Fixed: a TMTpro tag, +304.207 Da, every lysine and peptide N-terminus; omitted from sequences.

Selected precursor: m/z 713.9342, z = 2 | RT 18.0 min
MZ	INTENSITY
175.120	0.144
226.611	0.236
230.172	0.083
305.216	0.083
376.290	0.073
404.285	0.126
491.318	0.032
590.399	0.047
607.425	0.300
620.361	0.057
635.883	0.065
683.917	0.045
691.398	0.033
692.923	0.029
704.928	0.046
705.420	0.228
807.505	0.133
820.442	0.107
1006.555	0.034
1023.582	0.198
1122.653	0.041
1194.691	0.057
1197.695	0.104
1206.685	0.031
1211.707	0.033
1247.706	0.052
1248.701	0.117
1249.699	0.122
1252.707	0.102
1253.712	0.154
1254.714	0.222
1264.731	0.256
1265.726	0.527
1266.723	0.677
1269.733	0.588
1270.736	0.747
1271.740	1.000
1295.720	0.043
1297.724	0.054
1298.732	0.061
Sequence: VSEAEKR, very strong
Cleavages seen: 6 of 6
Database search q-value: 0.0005
Order not fixed by the main ion series: none
Fragment matches:
ion	m/z
y1	175.120
intact tag	305.216
a1	376.290
b1	404.285
b2	491.318
y2-NH3	590.399
y2	607.425
b3	620.361
b4	691.398
parent-H2O²⁺	704.928
parent-NH3²⁺	705.420
y4	807.505
b5	820.442
y6-NH3	1006.555
y6	1023.582

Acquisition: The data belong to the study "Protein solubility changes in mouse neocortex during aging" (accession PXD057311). The sample was sourced from Mus musculus. Sample conditions: run type: fraction series; material: neocortex; fraction: basic pH fraction 64. Proteolytic enzyme: trypsin. Instrument = Orbitrap Exploris 480; fragmentation = HCD.